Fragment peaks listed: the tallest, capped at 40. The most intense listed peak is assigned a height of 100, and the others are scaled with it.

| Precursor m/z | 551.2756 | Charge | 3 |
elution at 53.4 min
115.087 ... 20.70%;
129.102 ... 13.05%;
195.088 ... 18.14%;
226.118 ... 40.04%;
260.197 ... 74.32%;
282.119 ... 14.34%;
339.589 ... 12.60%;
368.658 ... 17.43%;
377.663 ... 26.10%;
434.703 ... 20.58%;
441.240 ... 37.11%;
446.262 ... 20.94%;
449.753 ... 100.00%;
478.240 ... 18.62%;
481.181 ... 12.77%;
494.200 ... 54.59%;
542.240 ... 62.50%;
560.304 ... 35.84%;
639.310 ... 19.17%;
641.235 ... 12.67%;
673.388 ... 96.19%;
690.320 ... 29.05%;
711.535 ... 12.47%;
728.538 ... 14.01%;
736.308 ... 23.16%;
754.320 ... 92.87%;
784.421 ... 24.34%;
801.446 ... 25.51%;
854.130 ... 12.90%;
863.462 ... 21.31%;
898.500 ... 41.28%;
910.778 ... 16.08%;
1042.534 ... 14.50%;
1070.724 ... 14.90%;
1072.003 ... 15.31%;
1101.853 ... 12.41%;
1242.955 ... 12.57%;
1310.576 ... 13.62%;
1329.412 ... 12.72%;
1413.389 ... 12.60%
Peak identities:
y2+ +LK: 260.197
y4+ +AD: 446.262
y5+ +N: 560.304
y6+ +L: 673.388
y7+ +Q: 801.446
y8+ +P: 898.500
y8++: 449.753
b5+: 542.240
b7+ +PD: 754.320
b7++: 377.663
y1-H2O+: 129.102
y7-NH3+: 784.421
y8-NH3++: 441.240
b5-CH4SO+: 478.240
b7-CH4SO+: 690.320
b7-H2O+: 736.308
b7-H2O++: 368.658
int HG: 195.088
int PQ: 226.118
int HGS: 282.119
int PQLNAD: 639.310
Proposed peptides:
#1 LM(ox)HGSPDPQLNADLK | confident, 99%
Modified residues: oxidation on M2
Formula: C70H114N20O24S
Calculated monoisotopic mass: 1650.8036 Da
Precursor error: +0.9 ppm
Matched intensity: 72%
Precursor neutral mass: 1650.805 Da
Order taken from the database: L1-S5, P6-D7, A12-D13, L14-K15

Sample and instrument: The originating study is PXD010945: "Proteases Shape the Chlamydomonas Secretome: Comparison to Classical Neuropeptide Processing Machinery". The specimen is from Chlamydomonas reinhardtii. Sample conditions: material: soluble secretome of mating gametes; extract: SDS-PAGE gel slice, tryptic digest. The proteins were cleaved with trypsin. Instrument: Orbitrap Fusion.